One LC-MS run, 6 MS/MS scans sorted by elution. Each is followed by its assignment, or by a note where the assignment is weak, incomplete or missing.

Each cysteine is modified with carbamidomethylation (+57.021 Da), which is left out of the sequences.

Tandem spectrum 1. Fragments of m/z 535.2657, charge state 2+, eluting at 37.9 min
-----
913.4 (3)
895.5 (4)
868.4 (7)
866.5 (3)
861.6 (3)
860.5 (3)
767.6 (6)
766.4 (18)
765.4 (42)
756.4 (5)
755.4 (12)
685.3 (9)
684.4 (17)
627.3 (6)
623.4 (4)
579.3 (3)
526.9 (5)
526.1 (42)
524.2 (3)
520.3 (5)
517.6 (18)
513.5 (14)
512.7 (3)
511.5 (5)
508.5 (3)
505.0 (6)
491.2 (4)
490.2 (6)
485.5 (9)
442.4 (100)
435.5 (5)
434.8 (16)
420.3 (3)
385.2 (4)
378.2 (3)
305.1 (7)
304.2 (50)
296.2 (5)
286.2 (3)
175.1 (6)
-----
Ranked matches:
* VTLAGHADER via the M+1 peak (prob. 90%)
Share of listed intensity explained: 77% | Protein: OmpA family protein (MXAN_5152, Q1D218) | Organism: Myxococcus xanthus
Annotated peaks:
ion	m/z
y1	175.1
y2	304.2
y4	490.2
y5	627.3
y6	684.4
y7	755.4
y7²⁺	378.2
y8	868.4
y8²⁺	434.8
y9²⁺	485.5
b4	385.2
b5	442.4
b6	579.3
b8	765.4
b3-H2O	296.2
a9	866.5
parent-H2O²⁺	526.1
y6 M+1	685.3
y7 M+1	756.4
b8 M+1	766.4

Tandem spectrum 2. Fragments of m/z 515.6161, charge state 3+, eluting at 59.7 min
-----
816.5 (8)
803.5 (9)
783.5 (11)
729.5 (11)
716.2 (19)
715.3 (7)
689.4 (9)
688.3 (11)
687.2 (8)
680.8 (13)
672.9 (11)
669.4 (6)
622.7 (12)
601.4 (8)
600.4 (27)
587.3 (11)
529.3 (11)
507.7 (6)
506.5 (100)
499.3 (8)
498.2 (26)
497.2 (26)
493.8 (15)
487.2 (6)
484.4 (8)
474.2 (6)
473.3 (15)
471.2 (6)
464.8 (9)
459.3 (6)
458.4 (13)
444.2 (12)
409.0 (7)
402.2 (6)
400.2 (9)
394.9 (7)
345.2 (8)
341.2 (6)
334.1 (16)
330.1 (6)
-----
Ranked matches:
* LSKPENFEAAITPK (prob. 99%)
Mass error: +1.2 ppm | Share of listed intensity explained: 24% | Protein: Cys/Met metabolism PLP-dependent enzyme (MXAN_2035, Q1DAQ9) | Organism: Myxococcus xanthus | Specificity: one end was not made by the enzyme
Annotated peaks:
ion	m/z
y3	345.2
y4	458.4
y5	529.3
y6	600.4
y7	729.5
y12²⁺	672.9
b6	669.4
b7	816.5
b7²⁺	409.0
b8²⁺	473.3
y6 M+1	601.4

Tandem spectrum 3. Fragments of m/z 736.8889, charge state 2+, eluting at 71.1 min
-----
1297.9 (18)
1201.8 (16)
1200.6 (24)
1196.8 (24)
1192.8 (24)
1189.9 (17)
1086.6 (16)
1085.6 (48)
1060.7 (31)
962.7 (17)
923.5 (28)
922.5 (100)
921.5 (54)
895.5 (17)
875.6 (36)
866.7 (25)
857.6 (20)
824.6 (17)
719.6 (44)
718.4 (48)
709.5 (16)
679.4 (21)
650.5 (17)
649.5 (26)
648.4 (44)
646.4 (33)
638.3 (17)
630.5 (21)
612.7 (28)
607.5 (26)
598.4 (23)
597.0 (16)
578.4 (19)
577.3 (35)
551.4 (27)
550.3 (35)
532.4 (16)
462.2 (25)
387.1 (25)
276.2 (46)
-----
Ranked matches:
* AVIINSPGNPTGAVY (prob. 80%)
Annotated peaks:
ion	m/z
y6	607.5
y9	875.6
y10	962.7
y12	1189.9
b6	598.4
b9	866.7
b13	1192.8
y9-H2O	857.6

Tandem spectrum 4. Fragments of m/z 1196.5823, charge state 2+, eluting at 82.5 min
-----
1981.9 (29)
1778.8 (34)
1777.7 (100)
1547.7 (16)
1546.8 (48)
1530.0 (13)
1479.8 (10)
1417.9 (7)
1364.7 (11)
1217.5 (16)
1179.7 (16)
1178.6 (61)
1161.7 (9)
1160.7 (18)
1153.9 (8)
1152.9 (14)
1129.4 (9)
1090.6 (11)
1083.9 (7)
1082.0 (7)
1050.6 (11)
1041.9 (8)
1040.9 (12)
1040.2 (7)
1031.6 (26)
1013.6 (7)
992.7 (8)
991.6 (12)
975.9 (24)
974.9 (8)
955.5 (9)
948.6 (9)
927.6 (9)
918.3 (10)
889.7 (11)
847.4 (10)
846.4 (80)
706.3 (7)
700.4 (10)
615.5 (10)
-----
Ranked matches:
* LVVVGFPSNDFGGQEPGSSEEIK (prob. 90%)
Mass error: -3.9 ppm | Share of listed intensity explained: 61% | Protein: Glutathione peroxidase (MXAN_2389, Q1D9R4) | Organism: Myxococcus xanthus | Specificity: one end was not made by the enzyme
Annotated peaks:
ion	m/z
y8	846.4
y11	1160.7
y12	1217.5
y13	1364.7
y14	1479.8
y17	1777.7
y17²⁺	889.7
y19	1981.9
y19²⁺	991.6
y20²⁺	1040.9
y21²⁺	1090.6
b6	615.5
b14	1417.9
b15	1546.8
y8 M+1	847.4
y11 M+1	1161.7
b15 M+1	1547.7
y17 M+1	1778.8

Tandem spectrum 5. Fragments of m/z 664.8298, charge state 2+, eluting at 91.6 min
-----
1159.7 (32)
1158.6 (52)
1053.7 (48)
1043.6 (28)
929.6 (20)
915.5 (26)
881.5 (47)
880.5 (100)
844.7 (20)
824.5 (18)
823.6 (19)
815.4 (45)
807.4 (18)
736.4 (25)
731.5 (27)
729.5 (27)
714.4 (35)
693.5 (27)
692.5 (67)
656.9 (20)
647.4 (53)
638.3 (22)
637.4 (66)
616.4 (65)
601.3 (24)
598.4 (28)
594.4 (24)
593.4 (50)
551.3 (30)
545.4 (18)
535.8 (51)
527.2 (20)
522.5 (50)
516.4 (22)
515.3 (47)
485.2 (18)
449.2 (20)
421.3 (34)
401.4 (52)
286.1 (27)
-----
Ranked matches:
* VADYGMVADLFK (prob. 99%)
Mass error: -2.4 ppm | Share of listed intensity explained: 50% | Protein: Electron transfer flavoprotein subunit alpha (etfA, Q1CZW7) | Organism: Myxococcus xanthus | Specificity: one end was not made by the enzyme
Annotated peaks:
ion	m/z
y5	593.4
y6	692.5
y7	823.6
y8	880.5
y9	1043.6
y10	1158.6
b3	286.1
b4	449.2
b6	637.4
b7	736.4
b8	807.4
a4	421.3
y4 or y9²⁺	522.5
y5 M+1	594.4
b6 M+1	638.3
y6 M+1	693.5
y8 M+1	881.5
y10 M+1	1159.7

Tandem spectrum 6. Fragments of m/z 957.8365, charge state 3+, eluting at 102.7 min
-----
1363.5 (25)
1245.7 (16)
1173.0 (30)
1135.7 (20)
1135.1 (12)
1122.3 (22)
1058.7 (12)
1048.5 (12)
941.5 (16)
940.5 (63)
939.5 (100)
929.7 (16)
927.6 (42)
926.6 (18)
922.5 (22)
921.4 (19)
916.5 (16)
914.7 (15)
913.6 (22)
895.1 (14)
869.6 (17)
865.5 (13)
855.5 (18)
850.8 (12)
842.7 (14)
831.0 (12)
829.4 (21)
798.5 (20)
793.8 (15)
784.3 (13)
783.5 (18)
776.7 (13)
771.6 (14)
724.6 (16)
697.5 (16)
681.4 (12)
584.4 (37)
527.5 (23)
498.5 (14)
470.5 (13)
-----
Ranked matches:
* EEGTVITGQNQLQNLGDFGATLGGPILK via the M+1 peak (prob. 50%)
* EEGTVITGQ(deam)NQLQNLGDFGATLGGPILK (prob. 15%)
* EEGTVITGQN(deam)QLQNLGDFGATLGGPILK (prob. 10%)
* EEGTVITGQNQLQN(deam)LGDFGATLGGPILK (prob. 5%)
Annotated peaks, taking the likeliest candidate:
ion	m/z
y4	470.5
y5	527.5
y6	584.4
y7	697.5
y8	798.5
y9	869.6
y10	926.6
y13	1245.7
y18²⁺	921.4
b23²⁺	1173.0
b22-H2O²⁺	1135.1

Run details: The specimen is from Myxococcus xanthus DK 1622. Enzymatic digestion was performed using trypsin. Data were collected with CID fragmentation on LTQ Orbitrap Velos. Fragment masses are of low resolution, good to about 0.5 m/z.